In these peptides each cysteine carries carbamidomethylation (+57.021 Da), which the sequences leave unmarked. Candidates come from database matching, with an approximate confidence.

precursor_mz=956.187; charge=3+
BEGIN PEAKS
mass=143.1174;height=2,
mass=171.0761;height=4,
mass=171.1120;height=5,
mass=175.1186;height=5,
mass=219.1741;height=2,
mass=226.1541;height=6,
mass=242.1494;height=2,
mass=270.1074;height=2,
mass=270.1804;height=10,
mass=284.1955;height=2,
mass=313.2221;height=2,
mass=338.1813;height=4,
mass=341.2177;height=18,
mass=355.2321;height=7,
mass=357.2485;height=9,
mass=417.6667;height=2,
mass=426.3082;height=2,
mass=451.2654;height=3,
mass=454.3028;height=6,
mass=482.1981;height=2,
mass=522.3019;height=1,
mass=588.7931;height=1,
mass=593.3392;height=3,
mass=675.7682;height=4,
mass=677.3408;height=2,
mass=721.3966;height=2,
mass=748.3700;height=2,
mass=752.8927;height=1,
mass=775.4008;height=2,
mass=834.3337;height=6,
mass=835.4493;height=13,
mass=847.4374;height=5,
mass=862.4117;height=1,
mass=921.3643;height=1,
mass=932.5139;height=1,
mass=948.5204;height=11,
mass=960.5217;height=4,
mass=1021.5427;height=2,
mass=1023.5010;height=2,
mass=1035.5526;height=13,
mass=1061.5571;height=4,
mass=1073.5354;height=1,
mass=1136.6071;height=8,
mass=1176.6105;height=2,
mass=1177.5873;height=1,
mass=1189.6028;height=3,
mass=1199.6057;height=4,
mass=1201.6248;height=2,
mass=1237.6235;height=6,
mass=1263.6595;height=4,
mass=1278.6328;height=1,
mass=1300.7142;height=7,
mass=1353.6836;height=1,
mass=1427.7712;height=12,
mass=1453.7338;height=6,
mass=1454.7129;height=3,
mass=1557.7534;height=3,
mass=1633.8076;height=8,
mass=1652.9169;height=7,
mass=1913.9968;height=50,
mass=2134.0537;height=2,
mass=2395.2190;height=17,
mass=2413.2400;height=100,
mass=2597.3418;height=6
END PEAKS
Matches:
- VAVAIPNRPPDAVLTDTTSLNQAALYR: 0.99
Molecular formula: C126H208N36O40
Calculated mass: 2865.5349 Da
Intensity explained: 59%
Protein match: Peroxisomal multifunctional enzyme type 2 (HSD17B4, P51659)
Location: 480-506
Taxon: Homo sapiens
Measured neutral mass: 2865.539 Da
Interpreted peaks: 143.12: a2; 171.11: b2; 175.12: y1; 242.15: int(AVA); 270.18: b3; 284.20: int(VAI); 313.22: a4; 338.18: y2; 341.22: b4; 355.23: int(AVAI); 426.31: a5; 451.27: y3; 454.30: b5; 522.30: y4; 593.34: y5; 721.40: y6; 775.40: y14-NH3^2; 835.45: y7; 948.52: y8; 1035.55: y9; 1136.61: y10; 1263.66: y23^2; 1453.73: y13; 2395.22: y22-H2O; 2413.24: y22; 2597.34: y24

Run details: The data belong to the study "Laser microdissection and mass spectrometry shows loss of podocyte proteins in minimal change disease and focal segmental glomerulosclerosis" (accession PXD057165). The sample was prepared from Homo sapiens. The protease here was trypsin. Spectrometer: Q Exactive.